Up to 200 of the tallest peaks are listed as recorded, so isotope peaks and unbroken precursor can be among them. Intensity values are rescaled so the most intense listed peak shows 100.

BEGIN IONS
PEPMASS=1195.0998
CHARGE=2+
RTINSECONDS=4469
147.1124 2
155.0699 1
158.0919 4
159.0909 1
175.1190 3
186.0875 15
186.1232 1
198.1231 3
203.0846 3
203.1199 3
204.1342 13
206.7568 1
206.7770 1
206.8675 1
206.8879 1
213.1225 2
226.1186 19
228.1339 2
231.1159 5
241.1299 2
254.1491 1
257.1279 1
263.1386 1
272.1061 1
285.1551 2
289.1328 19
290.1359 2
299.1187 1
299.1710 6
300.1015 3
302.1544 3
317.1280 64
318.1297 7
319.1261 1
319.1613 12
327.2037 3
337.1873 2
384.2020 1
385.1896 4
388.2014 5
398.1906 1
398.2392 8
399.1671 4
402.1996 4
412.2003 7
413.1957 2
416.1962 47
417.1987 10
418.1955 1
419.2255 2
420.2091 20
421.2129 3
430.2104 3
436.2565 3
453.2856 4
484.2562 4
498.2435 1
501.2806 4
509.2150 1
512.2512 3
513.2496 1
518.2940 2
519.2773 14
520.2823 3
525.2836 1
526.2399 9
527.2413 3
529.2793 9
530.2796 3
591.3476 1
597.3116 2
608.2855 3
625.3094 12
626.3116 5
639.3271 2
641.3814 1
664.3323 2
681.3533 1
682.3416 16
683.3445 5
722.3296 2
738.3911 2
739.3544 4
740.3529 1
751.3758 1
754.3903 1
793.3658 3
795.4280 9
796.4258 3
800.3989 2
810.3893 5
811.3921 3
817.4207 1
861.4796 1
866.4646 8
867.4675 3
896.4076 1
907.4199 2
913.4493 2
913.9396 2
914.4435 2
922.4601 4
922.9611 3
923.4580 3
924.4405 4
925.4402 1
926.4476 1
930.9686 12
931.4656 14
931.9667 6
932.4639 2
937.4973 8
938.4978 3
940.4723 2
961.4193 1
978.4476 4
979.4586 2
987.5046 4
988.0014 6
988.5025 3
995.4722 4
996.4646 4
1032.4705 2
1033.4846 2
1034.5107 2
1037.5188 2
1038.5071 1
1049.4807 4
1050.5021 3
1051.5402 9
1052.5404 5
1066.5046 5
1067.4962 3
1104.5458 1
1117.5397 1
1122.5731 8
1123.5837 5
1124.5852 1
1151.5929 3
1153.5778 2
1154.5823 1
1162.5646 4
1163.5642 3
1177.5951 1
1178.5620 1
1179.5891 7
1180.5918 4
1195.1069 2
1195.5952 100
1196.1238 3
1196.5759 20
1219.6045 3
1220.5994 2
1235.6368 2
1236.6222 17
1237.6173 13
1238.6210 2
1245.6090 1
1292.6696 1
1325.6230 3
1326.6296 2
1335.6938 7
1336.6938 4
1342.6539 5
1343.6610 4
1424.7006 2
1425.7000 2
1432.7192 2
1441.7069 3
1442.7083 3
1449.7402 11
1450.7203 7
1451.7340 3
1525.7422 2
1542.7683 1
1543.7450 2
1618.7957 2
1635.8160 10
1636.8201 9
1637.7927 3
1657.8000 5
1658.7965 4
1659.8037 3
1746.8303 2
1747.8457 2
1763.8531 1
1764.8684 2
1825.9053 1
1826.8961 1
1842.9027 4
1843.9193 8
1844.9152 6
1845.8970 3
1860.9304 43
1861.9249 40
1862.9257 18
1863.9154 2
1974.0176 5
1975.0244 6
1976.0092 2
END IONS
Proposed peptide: NAMVLPQWNVNANAALYVTN[+0.9840]GK
Probability: 99%
Not ruled out: nothing close
Modified residues: deamidation on N20; Elemental formula: C106H165N29O32S; Error: -1.9 ppm; Intensity explained: 66%; Bond coverage: 20 of 21; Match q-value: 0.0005; Protein: 12S seed storage protein CRB (CRB, P15456); Order not shown by the fragments: N1-A2
Assigned peaks:
147.1124 → y1
158.0919 → a2
159.0909 → W immonium
186.0875 → b2
186.1232 → y2-H2O
198.1231 → internal PQ-CO
203.0846 → internal AM
203.1199 → internal MV-CO
204.1342 → y2
226.1186 → internal PQ
231.1159 → internal MV
263.1386 → internal YV
285.1551 → internal VNA
289.1328 → a3
290.1359 → a3 13C
299.1187 → b3-H2O
300.1015 → b3-NH3
302.1544 → internal AMV
317.1280 → b3
318.1297 → b3 13C
319.1613 → y3
388.2014 → a4
398.1906 → b4-H2O
399.1671 → b4-NH3
402.1996 → y4-H2O
412.2003 → internal PQW
416.1962 → b4
417.1987 → b4 13C
419.2255 → internal AALY
420.2091 → y4
421.2129 → y4 13C
512.2512 → b5-NH3
513.2496 → b5-NH3 13C
519.2773 → y5
520.2823 → y5 13C
525.2836 → internal LPQW
526.2399 → internal PQWN
527.2413 → internal PQWN 13C
529.2793 → b5
530.2796 → b5 13C
625.3094 → internal PQWNV
626.3116 → internal PQWNV 13C
664.3323 → y6-H2O
682.3416 → y6
683.3445 → y6 13C
739.3544 → internal PQWNVN
740.3529 → internal PQWNVN 13C
754.3903 → b7
795.4280 → y7
796.4258 → y7 13C
866.4646 → y8
867.4675 → y8 13C
922.4601 → b8-H2O
923.4580 → b8-H2O 13C
930.9686 → y17 2+
931.4656 → y17 2+ 13C
931.9667 → y17 2+ 13C2
932.4639 → y17 2+ 13C3
937.4973 → y9
938.4978 → y9 13C
940.4723 → b8
987.5046 → y18 2+
988.0014 → y18 2+ 13C
988.5025 → y18 2+ 13C2
1034.5107 → y10-NH3
1051.5402 → y10
1052.5404 → y10 13C
1122.5731 → y11
1123.5837 → y11 13C
1124.5852 → y11 13C2
1153.5778 → b10
1154.5823 → b10 13C
1195.1069 → precursor 2+
1219.6045 → y12-NH3
1220.5994 → y12-NH3 13C
1236.6222 → y12
1237.6173 → y12 13C
1238.6210 → y12 13C2
1335.6938 → y13
1336.6938 → y13 13C
1432.7192 → y14-NH3
1449.7402 → y14
1618.7957 → y15-NH3
1635.8160 → y15
1636.8201 → y15 13C
1746.8303 → y16-NH3
1747.8457 → y16-NH3 13C
1763.8531 → y16
1764.8684 → y16 13C
1842.9027 → y17-H2O
1843.9193 → y17-NH3
1844.9152 → y17-NH3 13C
1860.9304 → y17
1861.9249 → y17 13C
1862.9257 → y17 13C2
1863.9154 → y17 13C3
1974.0176 → y18
1975.0244 → y18 13C

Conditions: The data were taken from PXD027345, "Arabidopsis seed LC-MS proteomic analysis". The sample comes from Arabidopsis thaliana. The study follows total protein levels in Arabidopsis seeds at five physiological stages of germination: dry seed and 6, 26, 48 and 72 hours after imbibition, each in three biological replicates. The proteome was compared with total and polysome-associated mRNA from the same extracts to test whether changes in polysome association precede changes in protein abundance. Sample conditions: strain: Columbia-0; material: germinating seeds; genotype: wild type; extract: total protein, chloroform/methanol precipitation, tryptic digest. Digest: trypsin. Mass spectrometer Q Exactive HF, fragmentation HCD.